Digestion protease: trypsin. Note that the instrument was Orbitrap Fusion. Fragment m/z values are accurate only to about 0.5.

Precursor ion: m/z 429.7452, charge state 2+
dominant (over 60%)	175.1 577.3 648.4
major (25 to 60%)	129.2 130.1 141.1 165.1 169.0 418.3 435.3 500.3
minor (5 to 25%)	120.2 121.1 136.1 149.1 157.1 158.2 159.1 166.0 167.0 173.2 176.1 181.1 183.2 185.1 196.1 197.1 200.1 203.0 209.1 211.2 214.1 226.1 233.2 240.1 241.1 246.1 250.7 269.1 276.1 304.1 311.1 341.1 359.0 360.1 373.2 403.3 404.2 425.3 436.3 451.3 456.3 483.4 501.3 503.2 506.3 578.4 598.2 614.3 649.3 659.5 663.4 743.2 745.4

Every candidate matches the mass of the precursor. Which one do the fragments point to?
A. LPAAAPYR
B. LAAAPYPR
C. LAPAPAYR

A. Matches (b and y ions) = 8 for A, 5 for B and 6 for C.

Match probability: 0.99
Peaks accounted for: 136.1 = Imm-Y | 157.1 = y1-18 | 175.1 = y1 | 183.2 = a2 | 211.2 = b2 | 418.3 = y3-17 | 435.3 = y3 | 436.3 = y3 13C | 506.3 = y4 | 577.3 = y5 | 578.4 = y5 13C | 648.4 = y6 | 649.3 = y6 13C | 745.4 = y7